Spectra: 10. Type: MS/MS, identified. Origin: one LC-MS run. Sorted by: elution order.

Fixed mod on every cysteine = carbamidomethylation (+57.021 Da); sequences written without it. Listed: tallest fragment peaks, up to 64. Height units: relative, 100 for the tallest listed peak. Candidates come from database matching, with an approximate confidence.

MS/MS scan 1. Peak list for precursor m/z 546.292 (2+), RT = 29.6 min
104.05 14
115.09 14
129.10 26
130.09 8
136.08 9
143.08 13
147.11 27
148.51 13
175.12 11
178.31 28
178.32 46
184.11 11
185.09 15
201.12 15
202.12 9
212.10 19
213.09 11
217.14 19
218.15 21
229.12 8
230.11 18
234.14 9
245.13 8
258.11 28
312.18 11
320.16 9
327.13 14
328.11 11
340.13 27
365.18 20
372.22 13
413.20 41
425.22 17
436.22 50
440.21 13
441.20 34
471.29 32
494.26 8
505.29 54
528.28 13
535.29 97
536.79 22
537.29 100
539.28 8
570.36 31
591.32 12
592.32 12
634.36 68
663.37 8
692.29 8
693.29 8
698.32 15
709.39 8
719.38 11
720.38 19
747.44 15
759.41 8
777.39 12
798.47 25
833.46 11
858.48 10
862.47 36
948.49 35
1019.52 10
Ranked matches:
1. QTDLVVAM(ox)AK (confidence 0.99)
Matched intensity: 55%
Cleavages seen: 8 of 9
Identified fragments: y1 (147.11) | y2 (218.15) | y3 (365.18) | y4 (436.22) | y5 (535.29) | y6 (634.36) | y7 (747.44) | y8 (862.47) | b2 (230.11) | y1-H2O (129.10) | y1-NH3 (130.09) | y2-NH3 (201.12) | y4-CH4SO (372.22) | y5-CH4SO (471.29) | y6-CH4SO (570.36) | y8-CH4SO (798.47) | b2-H2O (212.10) | b2-NH3 (213.09) | b3-H2O (327.13) | b3-NH3 (328.11) | b4-H2O (440.21) | b4-NH3 (441.20) | b5-H2O (539.28) | b7-H2O (709.39) | a2 (202.12) | precursor-H2O^2 (537.29) | int(DL) (229.12) | immonium M (104.05)

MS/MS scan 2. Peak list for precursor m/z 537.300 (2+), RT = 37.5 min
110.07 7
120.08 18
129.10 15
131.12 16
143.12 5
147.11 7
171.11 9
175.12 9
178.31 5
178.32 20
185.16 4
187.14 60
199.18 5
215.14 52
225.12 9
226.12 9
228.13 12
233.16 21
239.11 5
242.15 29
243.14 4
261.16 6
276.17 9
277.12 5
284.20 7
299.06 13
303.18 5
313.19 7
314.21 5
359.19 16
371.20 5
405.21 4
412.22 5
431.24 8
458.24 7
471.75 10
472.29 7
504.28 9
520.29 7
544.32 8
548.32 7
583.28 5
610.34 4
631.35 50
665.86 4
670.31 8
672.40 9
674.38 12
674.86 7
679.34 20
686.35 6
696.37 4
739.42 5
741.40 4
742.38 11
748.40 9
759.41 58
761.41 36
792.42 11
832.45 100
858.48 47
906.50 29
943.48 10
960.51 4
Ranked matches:
1. LQASGLVETR (confidence 0.99)
Matched intensity: 27%
Cleavages seen: 8 of 9
Identified fragments: y1 (175.12) | y2 (276.17) | y3 (405.21) | y4 (504.28) | y6 (674.38) | y7 (761.41) | y8 (832.45) | y9 (960.51) | b2 (242.15) | b3 (313.19) | y9-NH3 (943.48) | y9-H2O^2 (471.75) | b2-NH3 (225.12)
Probably co-isolated: TLVQSLQQR/2 at m/z 536.81, with b2 (215.14) | y2 (303.18) | b3 (314.21) | y3 (431.24) | y4 (544.32) | y5 (631.35) | y6 (759.41) | y7 (858.48)

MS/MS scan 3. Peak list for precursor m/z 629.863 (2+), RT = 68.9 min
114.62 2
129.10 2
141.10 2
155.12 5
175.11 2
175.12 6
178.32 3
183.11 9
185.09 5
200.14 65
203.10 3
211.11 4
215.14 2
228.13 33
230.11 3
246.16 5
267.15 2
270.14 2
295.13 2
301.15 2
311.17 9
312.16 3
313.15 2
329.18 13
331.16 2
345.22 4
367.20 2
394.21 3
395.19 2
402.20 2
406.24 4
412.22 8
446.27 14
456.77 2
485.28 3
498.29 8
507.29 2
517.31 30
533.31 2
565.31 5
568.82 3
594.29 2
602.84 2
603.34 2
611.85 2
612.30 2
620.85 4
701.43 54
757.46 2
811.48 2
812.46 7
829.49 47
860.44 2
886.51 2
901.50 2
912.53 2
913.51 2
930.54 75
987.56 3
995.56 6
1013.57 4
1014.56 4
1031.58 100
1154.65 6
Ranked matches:
1. NLTTQALATVAR (confidence 0.99)
Matched intensity: 85%
Cleavages seen: 9 of 11
Identified fragments: y1 (175.12) | y2 (246.16) | y3 (345.22) | y4 (446.27) | y5 (517.31) | y7 (701.43) | y8 (829.49) | y9 (930.54) | y10 (1031.58) | b2 (228.13) | b3 (329.18) | y8-H2O (811.48) | y8-NH3 (812.46) | y8-H2O^2 (406.24) | y9-H2O (912.53) | y9-NH3 (913.51) | y9-H2O^2 (456.77) | y10-NH3 (1014.56) | y10-H2O^2 (507.29) | b2-NH3 (211.11) | b3-H2O (311.17) | b3-NH3 (312.16) | b4-H2O (412.22) | b6-NH3 (612.30) | a2 (200.14) | precursor-H2O^2 (620.85) | int(TT-CO) (175.11) | int(TT-H2O) (185.09) | int(TT) (203.10) | int(LT) (215.14) | int(TQ) (230.11) | int(TQA) (301.15) | int(TTQ-H2O) (313.15) | int(TTQ) (331.16) | int(TTQA) (402.20)

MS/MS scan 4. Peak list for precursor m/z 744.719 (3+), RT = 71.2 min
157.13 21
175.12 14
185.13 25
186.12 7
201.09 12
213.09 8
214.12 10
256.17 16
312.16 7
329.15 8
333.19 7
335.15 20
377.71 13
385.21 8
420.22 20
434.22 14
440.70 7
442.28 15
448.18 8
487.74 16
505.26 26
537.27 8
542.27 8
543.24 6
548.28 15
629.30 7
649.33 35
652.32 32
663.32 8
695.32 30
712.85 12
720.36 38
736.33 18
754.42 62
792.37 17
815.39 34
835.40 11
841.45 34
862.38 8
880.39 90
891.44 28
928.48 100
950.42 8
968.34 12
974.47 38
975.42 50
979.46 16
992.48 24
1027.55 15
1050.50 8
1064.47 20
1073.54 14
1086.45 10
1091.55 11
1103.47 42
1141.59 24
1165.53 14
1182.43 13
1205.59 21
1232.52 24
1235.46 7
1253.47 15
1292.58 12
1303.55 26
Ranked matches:
1. VYAHASYVTVNVSSPNTPGLR (confidence 0.99)
Matched intensity: 36%
Cleavages seen: 12 of 20
Identified fragments: y1 (175.12) | y4 (442.28) | y7 (754.42) | y7^2 (377.71) | y8 (841.45) | y9 (928.48) | y10 (1027.55) | y11 (1141.59) | b5 (542.27) | b6 (629.30) | b7 (792.37) | b8 (891.44) | b9 (992.48) | b10 (1091.55) | b11 (1205.59) | b9-H2O (974.47) | b9-H2O^2 (487.74) | b10-H2O (1073.54) | b10-H2O^2 (537.27)
Probably co-isolated: DGFGASGSCEVDAVCATQSGTR/3 at m/z 744.65, with y3 (333.19) | y4 (420.22) | b5 (448.18) | y5 (548.28) | y6 (649.33) | y7 (720.36) | y8 (880.39) | b10 (968.34) | y9 (979.46) | y10 (1050.50) | y11 (1165.53) | b12 (1182.43) | b13 (1253.47)

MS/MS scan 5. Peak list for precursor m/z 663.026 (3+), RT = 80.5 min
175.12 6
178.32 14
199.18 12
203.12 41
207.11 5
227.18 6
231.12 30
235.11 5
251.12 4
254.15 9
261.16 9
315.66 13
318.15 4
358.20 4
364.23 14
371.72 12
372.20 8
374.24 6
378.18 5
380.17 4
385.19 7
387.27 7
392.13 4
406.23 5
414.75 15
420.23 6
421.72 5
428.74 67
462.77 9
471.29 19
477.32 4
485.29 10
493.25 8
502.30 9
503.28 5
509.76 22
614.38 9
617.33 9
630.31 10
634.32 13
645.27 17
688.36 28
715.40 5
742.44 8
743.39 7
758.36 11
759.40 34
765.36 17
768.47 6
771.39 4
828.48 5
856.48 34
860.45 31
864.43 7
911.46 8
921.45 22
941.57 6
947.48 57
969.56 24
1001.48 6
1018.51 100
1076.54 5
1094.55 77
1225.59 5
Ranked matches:
1. LLHIHQNIPGVMMEINK (confidence 0.99)
Matched intensity: 48%
Cleavages seen: 14 of 16
Identified fragments: y2 (261.16) | y3 (374.24) | y4 (503.28) | y5 (634.32) | y6 (765.36) | y7 (864.43) | y8 (921.45) | y9 (1018.51) | y9^2 (509.76) | b2 (227.18) | b3 (364.23) | b4 (477.32) | b5 (614.38) | b6 (742.44) | b6^2 (371.72) | b7 (856.48) | b7^2 (428.74) | b8 (969.56) | b8^2 (485.29) | y9-NH3 (1001.48) | b7-NH3^2 (420.23) | a2 (199.18) | a7 (828.48) | a8 (941.57) | int(PGV) (254.15) | int(HQN) (380.17) | int(PGVM) (385.19) | int(MME) (392.13) | int(IHQN) (493.25) | int(PGVMME) (645.27)
Probably co-isolated: VMFSTAADDIVR/2 at m/z 662.83, with y1 (175.12) | b2 (231.12) | b3 (378.18) | y3 (387.27) | y4 (502.30) | y5 (617.33) | y6 (688.36) | y7 (759.40) | y8 (860.45) | y9 (947.48) | y10 (1094.55) | y11 (1225.59)

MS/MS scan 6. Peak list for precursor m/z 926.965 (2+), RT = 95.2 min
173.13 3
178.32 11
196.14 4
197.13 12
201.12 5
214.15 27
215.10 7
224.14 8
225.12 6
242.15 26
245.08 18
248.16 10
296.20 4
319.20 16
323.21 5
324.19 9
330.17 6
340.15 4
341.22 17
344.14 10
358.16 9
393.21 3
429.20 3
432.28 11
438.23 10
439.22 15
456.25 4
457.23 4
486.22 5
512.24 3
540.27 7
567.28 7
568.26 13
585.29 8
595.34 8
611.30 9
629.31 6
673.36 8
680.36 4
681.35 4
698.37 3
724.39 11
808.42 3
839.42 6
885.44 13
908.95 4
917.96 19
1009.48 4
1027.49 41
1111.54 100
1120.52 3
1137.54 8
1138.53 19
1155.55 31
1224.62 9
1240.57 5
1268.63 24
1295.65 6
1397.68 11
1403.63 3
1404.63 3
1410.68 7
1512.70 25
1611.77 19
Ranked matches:
1. QLVDELQTSDEYLATK (confidence 0.99)
Matched intensity: 69%
Cleavages seen: 12 of 15
Identified fragments: y2 (248.16) | y3 (319.20) | y4 (432.28) | y5 (595.34) | y6 (724.39) | y7 (839.42) | y9 (1027.49) | y10 (1155.55) | y11 (1268.63) | y12 (1397.68) | y13 (1512.70) | y14 (1611.77) | b2 (242.15) | b3 (341.22) | b4 (456.25) | b5 (585.29) | b6 (698.37) | y9-H2O (1009.48) | y10-H2O (1137.54) | y10-NH3 (1138.53) | b2-H2O (224.14) | b2-NH3 (225.12) | b3-H2O (323.21) | b3-NH3 (324.19) | b4-H2O (438.23) | b4-NH3 (439.22) | b5-H2O (567.28) | b5-NH3 (568.26) | b6-H2O (680.36) | b6-NH3 (681.35) | b7-H2O (808.42) | b11-H2O (1240.57) | b12-H2O (1403.63) | a2 (214.15) | precursor-H2O^2 (917.96) | int(VD) (215.10) | int(DE) (245.08) | int(DEL-H2O) (340.15) | int(VDE) (344.14) | int(DEL) (358.16) | int(LVDE) (457.23) | int(DELQ) (486.22) | b12-H2O M+1 (1404.63)

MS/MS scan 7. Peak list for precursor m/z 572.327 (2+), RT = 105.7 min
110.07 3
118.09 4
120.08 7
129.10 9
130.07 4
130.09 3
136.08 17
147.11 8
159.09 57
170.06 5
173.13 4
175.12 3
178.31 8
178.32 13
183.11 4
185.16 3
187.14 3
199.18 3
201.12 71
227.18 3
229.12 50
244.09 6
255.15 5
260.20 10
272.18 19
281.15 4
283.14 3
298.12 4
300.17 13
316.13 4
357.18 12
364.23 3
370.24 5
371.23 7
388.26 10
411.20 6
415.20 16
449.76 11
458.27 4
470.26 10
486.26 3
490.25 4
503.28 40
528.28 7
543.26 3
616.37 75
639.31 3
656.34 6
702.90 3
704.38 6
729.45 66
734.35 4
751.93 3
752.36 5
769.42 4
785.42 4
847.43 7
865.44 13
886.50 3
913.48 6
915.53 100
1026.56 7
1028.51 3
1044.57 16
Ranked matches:
1. VEWLIDQLK (confidence 0.99)
Matched intensity: 76%
Cleavages seen: 8 of 8
Identified fragments: y1 (147.11) | y2 (260.20) | y3 (388.26) | y4 (503.28) | y5 (616.37) | y6 (729.45) | y7 (915.53) | y7^2 (458.27) | y8 (1044.57) | b2 (229.12) | b3 (415.20) | b4 (528.28) | y1-H2O (129.10) | y1-NH3 (130.09) | y3-H2O (370.24) | y3-NH3 (371.23) | y4-NH3 (486.26) | y5-NH3^2 (300.17) | y7-NH3^2 (449.76) | y8-H2O (1026.56) | a2 (201.12) | int(LI-CO) (199.18) | int(LI) (227.18) | int(DQ) (244.09) | int(EW-H2O) (298.12) | int(EW) (316.13) | int(IDQ) (357.18) | int(LIDQ) (470.26) | immonium W (159.09)

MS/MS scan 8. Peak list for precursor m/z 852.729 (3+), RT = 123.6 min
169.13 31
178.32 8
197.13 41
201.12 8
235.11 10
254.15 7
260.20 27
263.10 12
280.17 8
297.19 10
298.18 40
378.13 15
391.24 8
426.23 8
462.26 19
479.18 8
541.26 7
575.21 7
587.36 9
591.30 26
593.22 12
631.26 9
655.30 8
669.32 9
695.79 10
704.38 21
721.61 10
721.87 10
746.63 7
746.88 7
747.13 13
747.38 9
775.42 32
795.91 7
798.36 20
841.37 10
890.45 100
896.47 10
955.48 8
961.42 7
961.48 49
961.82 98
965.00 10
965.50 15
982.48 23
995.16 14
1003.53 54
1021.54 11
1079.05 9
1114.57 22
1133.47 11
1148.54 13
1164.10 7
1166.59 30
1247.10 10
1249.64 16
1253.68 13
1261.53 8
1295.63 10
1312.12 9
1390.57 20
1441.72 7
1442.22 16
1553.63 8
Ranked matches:
1. FDDTNPAKEDQEYIDAIESDIK (confidence 0.95)
Matched intensity: 45%
Cleavages seen: 14 of 21
Identified fragments: y2 (260.20) | y4 (462.26) | y5 (591.30) | y6 (704.38) | y7 (775.42) | y8 (890.45) | y9 (1003.53) | y10 (1166.59) | y11 (1295.63) | y17^2 (982.48) | b2 (263.10) | b3 (378.13) | b4 (479.18) | b5 (593.22) | b10 (1133.47) | b11 (1261.53) | b12 (1390.57) | b12^2 (695.79) | b13 (1553.63) | b5-H2O (575.21) | a2 (235.11) | int(PAK) (297.19) | int(PAKE) (426.23) | int(PAKED) (541.26) | int(PAKEDQ) (669.32)

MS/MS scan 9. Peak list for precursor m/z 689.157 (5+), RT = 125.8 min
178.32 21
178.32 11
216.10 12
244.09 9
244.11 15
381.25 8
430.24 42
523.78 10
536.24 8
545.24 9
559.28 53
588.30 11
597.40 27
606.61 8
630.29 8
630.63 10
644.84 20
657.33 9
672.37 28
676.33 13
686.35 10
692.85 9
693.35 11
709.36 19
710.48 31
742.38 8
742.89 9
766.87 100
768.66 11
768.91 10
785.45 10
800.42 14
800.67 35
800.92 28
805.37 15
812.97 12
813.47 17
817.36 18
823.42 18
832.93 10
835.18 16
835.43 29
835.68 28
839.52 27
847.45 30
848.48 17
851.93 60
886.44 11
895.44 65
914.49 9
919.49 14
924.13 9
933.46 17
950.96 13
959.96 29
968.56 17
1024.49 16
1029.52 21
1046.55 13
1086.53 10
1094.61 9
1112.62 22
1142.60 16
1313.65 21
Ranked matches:
1. NEQDAGRDTAHFGPHLAALGLKLDELLEGPTR (confidence 0.90)
Matched intensity: 27%
Cleavages seen: 13 of 31
Identified fragments: y4 (430.24) | y5 (559.28) | y6 (672.37) | y7 (785.45) | y8 (914.49) | y9 (1029.52) | y10 (1142.60) | y15^2 (812.97) | y16^2 (848.48) | b2 (244.09) | b15^2 (817.36) | b15^3 (545.24) | b17^3 (606.61) | b18^3 (630.29) | b21^2 (1086.53) | b25^3 (886.44) | b26^3 (924.13) | a2 (216.10) | b18^3 M+1 (630.63) | y15^2 M+1 (813.47)

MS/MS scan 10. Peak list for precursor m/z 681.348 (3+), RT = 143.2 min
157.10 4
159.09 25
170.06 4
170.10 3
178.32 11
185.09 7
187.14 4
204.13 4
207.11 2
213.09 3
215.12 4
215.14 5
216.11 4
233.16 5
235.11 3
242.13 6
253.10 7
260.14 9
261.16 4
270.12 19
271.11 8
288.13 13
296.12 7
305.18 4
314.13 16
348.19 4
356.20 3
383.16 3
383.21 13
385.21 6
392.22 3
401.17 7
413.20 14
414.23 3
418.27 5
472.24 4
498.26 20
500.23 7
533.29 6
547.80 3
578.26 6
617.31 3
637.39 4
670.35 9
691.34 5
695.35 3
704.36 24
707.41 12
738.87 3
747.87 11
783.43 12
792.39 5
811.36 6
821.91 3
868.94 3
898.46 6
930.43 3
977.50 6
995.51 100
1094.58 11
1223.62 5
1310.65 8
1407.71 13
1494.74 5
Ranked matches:
1. WTLFSPSEVPDLHDLTGK (confidence 0.99)
Matched intensity: 81%
Cleavages seen: 14 of 17
Identified fragments: y2 (204.13) | y3 (305.18) | y4 (418.27) | y5 (533.29) | y6 (670.35) | y7 (783.43) | y7^2 (392.22) | y8 (898.46) | y9 (995.51) | y9^2 (498.26) | y10 (1094.58) | y10^2 (547.80) | y11 (1223.62) | y12 (1310.65) | y13 (1407.71) | y13^2 (704.36) | y14 (1494.74) | y14^2 (747.87) | b2 (288.13) | y9-H2O (977.50) | y13-H2O^2 (695.35) | y14-H2O^2 (738.87) | y16-H2O^2 (868.94) | b2-H2O (270.12) | b3-H2O (383.21) | b5-H2O (617.31) | b8-H2O (930.43) | a2 (260.14) | int(SP-CO) (157.10) | int(SP) (185.09) | int(TL-CO) (187.14) | int(FS-CO) (207.11) | int(PD) (213.09) | int(TL) (215.14) | int(LF-CO) (233.16) | int(FS) (235.11) | int(LF) (261.16) | int(PSE-H2O) (296.12) | int(PSE) (314.13) | int(LFS) (348.19) | int(SPSE) (401.17) | int(PSEV) (413.20) | int(PDLHD) (578.26) | int(PDLHDL) (691.34) | immonium W (159.09)

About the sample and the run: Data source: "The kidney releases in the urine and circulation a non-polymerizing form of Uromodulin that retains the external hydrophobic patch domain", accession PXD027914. Recorded for this sample: organism: Homo sapiens; method: Orbitrap Fusion Lumos, trypsin digest, EThcD. enzyme=trypsin. Fragmentation: HCD.